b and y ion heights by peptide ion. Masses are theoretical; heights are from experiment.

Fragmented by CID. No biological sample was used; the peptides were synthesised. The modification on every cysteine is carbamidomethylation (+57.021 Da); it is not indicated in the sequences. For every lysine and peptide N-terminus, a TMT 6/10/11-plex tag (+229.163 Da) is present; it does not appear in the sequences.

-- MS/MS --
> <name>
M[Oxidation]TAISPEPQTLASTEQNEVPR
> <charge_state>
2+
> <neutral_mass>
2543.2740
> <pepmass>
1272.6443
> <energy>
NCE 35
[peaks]
pico m/z 549.290, int. 10 b3
pico m/z 662.374, int. 20 b4
pico m/z 742.384, int. 20 y6
pico m/z 749.406, int. 30 b5
pico m/z 972.474, int. 10 y8
pico m/z 975.502, int. 30 b7
pico m/z 1059.506, int. 30 y9
pico m/z 1130.544, int. 30 y10
pico m/z 1243.628, int. 20 y11
pico m/z 1344.675, int. 10 y12
pico m/z 1485.782, int. 10 b12
pico m/z 1569.787, int. 100 y14
pico m/z 1795.882, int. 90 y16
pico m/z 1882.914, int. 70 y17
pico m/z 1995.998, int. 10 y18

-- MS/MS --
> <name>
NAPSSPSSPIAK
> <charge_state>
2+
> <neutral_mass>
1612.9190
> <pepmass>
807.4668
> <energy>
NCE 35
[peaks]
pico m/z 344.213, int. 46 b1
pico m/z 376.276, int. 34 y1
pico m/z 415.250, int. 59 b2
pico m/z 416.260, int. 13 y6(2+)
pico m/z 447.313, int. 23 y2
pico m/z 464.787, int. 3 y7(2+)
pico m/z 508.303, int. 2 y8(2+)
pico m/z 512.303, int. 2 b3
pico m/z 560.397, int. 3 y3
pico m/z 599.335, int. 16 b4
pico m/z 600.345, int. 16 y10(2+)
pico m/z 635.864, int. 9 y11(2+)
pico m/z 657.450, int. 41 y4
pico m/z 686.367, int. 43 b5
pico m/z 744.482, int. 58 y5
pico m/z 783.420, int. 8 b6
pico m/z 831.514, int. 24 y6
pico m/z 870.452, int. 8 b7
pico m/z 928.567, int. 67 y7
pico m/z 957.484, int. 17 b8
pico m/z 1015.599, int. 13 y8
pico m/z 1102.631, int. 9 y9
pico m/z 1167.621, int. 12 b10
pico m/z 1199.683, int. 100 y10
pico m/z 1238.658, int. 19 b11
pico m/z 1270.720, int. 13 y11

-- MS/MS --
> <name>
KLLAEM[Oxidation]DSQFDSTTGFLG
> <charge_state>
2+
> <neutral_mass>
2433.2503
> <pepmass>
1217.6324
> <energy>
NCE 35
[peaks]
pico m/z 494.261, int. 1 y5
pico m/z 587.428, int. 14 b1
pico m/z 595.309, int. 1 y6
pico m/z 682.341, int. 2 y7
pico m/z 700.512, int. 11 b2
pico m/z 745.918, int. 8 b9(2+)
pico m/z 797.368, int. 2 y8
pico m/z 813.596, int. 19 b3
pico m/z 819.452, int. 9 b10(2+)
pico m/z 876.966, int. 63 b11(2+)
pico m/z 884.633, int. 13 b4
pico m/z 920.482, int. 14 b12(2+)
pico m/z 944.436, int. 3 y9
pico m/z 971.006, int. 9 b13(2+)
pico m/z 1013.676, int. 23 b5
pico m/z 1021.529, int. 17 b14(2+)
pico m/z 1050.040, int. 38 b15(2+)
pico m/z 1072.495, int. 3 y10
pico m/z 1123.574, int. 100 b16(2+)
pico m/z 1159.527, int. 6 y11
pico m/z 1160.711, int. 8 b6
pico m/z 1180.116, int. 73 b17(2+)
pico m/z 1274.554, int. 3 y12
pico m/z 1275.738, int. 30 b7
pico m/z 1362.770, int. 5 b8
pico m/z 1421.589, int. 1 y13
pico m/z 1490.829, int. 9 b9
pico m/z 1621.669, int. 1 y15
pico m/z 1637.897, int. 7 b10
pico m/z 1752.924, int. 9 b11
pico m/z 1839.956, int. 2 b12
pico m/z 1941.004, int. 2 b13

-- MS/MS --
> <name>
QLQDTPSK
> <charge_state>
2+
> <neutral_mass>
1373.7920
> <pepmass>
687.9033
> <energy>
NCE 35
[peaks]
pico m/z 331.208, int. 4 y4(2+)
pico m/z 358.229, int. 29 b1
pico m/z 376.276, int. 27 y1
pico m/z 388.721, int. 2 y5(2+)
pico m/z 452.750, int. 17 y6(2+)
pico m/z 463.308, int. 7 y2
pico m/z 471.313, int. 17 b2
pico m/z 509.293, int. 4 y7(2+)
pico m/z 560.361, int. 40 y3
pico m/z 599.371, int. 3 b3
pico m/z 661.408, int. 96 y4
pico m/z 714.398, int. 100 b4
pico m/z 776.435, int. 11 y5
pico m/z 815.446, int. 22 b5
pico m/z 904.494, int. 14 y6
pico m/z 999.531, int. 6 b7
pico m/z 1017.578, int. 24 y7

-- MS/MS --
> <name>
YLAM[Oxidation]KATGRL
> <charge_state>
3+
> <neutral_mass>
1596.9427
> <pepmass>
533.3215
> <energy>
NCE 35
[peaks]
pico m/z 345.224, int. 8 y3
pico m/z 393.234, int. 17 b1
pico m/z 437.787, int. 17 y6(2+)
pico m/z 506.318, int. 50 b2
pico m/z 511.305, int. 100 y7(2+)
pico m/z 541.328, int. 25 b5(2+)
pico m/z 577.355, int. 42 b3
pico m/z 603.366, int. 33 y9(2+)
pico m/z 627.370, int. 42 b7(2+)
pico m/z 655.881, int. 17 b8(2+)

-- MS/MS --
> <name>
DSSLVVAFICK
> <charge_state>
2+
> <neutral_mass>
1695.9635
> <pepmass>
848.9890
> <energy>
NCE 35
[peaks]
pico m/z 345.197, int. 16 b1
pico m/z 376.276, int. 16 y1
pico m/z 432.229, int. 9 b2
pico m/z 519.261, int. 24 b3
pico m/z 536.306, int. 58 y2
pico m/z 632.345, int. 66 b4
pico m/z 633.378, int. 10 y9(2+)
pico m/z 649.390, int. 44 y3
pico m/z 731.414, int. 100 b5
pico m/z 796.459, int. 63 y4
pico m/z 830.482, int. 76 b6
pico m/z 867.496, int. 89 y5
pico m/z 901.519, int. 58 b7
pico m/z 966.564, int. 89 y6
pico m/z 1048.588, int. 38 b8
pico m/z 1065.633, int. 41 y7
pico m/z 1161.672, int. 24 b9
pico m/z 1178.717, int. 14 y8
pico m/z 1265.749, int. 10 y9
pico m/z 1321.702, int. 8 b10
pico m/z 1352.781, int. 18 y10

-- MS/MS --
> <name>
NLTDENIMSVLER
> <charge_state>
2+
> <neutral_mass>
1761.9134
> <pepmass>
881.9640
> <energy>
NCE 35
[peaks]
pico m/z 344.213, int. 27 b1
pico m/z 417.246, int. 4 y3
pico m/z 457.297, int. 19 b2
pico m/z 516.314, int. 4 y4
pico m/z 545.782, int. 4 y9(2+)
pico m/z 558.345, int. 12 b3
pico m/z 603.346, int. 15 y5
pico m/z 653.819, int. 2 y11(2+)
pico m/z 673.372, int. 100 b4
pico m/z 710.361, int. 2 y12(2+)
pico m/z 734.387, int. 25 y6
pico m/z 802.414, int. 21 b5
pico m/z 847.471, int. 25 y7
pico m/z 916.457, int. 40 b6
pico m/z 961.514, int. 23 y8
pico m/z 1029.541, int. 29 b7
pico m/z 1090.556, int. 100 y9
pico m/z 1160.582, int. 19 b8
pico m/z 1205.583, int. 23 y10
pico m/z 1247.614, int. 10 b9
pico m/z 1306.631, int. 31 y11
pico m/z 1346.682, int. 6 b10
pico m/z 1419.715, int. 21 y12
pico m/z 1459.766, int. 6 b11
pico m/z 1588.809, int. 17 b12

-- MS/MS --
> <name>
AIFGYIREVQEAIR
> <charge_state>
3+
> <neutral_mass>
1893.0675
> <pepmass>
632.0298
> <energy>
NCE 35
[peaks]
pico m/z 288.203, int. 1 y2
pico m/z 301.207, int. 7 b1
pico m/z 359.240, int. 21 y3
pico m/z 414.291, int. 7 b2
pico m/z 488.283, int. 5 y4
pico m/z 500.780, int. 2 y8(2+)
pico m/z 525.819, int. 19 b7(2+)
pico m/z 557.322, int. 5 y9(2+)
pico m/z 561.360, int. 5 b3
pico m/z 590.340, int. 12 b8(2+)
pico m/z 616.341, int. 14 y5
pico m/z 618.381, int. 21 b4
pico m/z 638.854, int. 2 y10(2+)
pico m/z 639.874, int. 9 b9(2+)
pico m/z 667.365, int. 5 y11(2+)
pico m/z 703.903, int. 18 b10(2+)
pico m/z 715.410, int. 14 y6
pico m/z 740.899, int. 9 y12(2+)
pico m/z 768.425, int. 88 b11(2+)
pico m/z 781.445, int. 22 b5
pico m/z 797.441, int. 17 y13(2+)
pico m/z 803.943, int. 100 b12(2+)
pico m/z 844.452, int. 18 y7
pico m/z 860.485, int. 47 b13(2+)
pico m/z 894.529, int. 7 b6